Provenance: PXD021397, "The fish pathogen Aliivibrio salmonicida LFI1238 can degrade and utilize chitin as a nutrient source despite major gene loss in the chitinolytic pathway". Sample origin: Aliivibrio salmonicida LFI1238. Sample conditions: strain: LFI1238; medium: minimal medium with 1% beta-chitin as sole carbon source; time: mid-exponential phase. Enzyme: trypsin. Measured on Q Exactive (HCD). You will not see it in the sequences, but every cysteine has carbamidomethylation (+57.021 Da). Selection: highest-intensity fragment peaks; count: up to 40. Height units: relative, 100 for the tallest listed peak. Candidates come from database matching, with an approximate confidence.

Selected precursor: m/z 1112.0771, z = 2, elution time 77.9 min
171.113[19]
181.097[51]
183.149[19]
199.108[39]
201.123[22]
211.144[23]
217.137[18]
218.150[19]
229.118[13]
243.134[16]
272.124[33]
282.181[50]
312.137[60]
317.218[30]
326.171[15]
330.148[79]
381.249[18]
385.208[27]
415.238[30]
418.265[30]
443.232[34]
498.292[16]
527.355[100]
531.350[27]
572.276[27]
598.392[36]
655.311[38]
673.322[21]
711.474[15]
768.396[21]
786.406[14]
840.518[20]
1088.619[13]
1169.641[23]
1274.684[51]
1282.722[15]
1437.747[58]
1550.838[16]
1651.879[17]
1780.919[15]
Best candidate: PTMIETLYGEVEESILSIAK
P(correct): 99%
Competing matches: none close
PTMs: none; Calculated mass: 2222.1392 Da; Error: +0.2 ppm; Organism: Aliivibrio salmonicida; Stretches of unproven order: P1-T2, G9-E10, V11-I15, S17-I18, A19-K20
Peak identities: 171.113 a2, 181.097 b2-H2O, 199.108 b2, 201.123 y2-NH3, 218.150 y2, 229.118 internal EV, 243.134 internal IE, 312.137 b3-H2O, 330.148 b3, 415.238 a4, 418.265 y4, 443.232 b4, 531.350 y5, 572.276 b5, 655.311 b6-H2O, 673.322 b6, 768.396 b7-H2O, 786.406 b7, 1088.619 y10, 1274.684 y12, 1437.747 y13, 1550.838 y14, 1651.879 y15, 1780.919 y16
Likely co-fragmented peptide: AAELLGTM[+15.9949]QGGYNIDSLVSLLDDVELAPIAVK (3+), giving 272.124 b3, 317.218 y3, 385.208 b4, 498.292 b5, 527.355 y5, 598.392 y6, 711.474 y7, 840.518 y8, 1169.641 y11, 1282.722 y12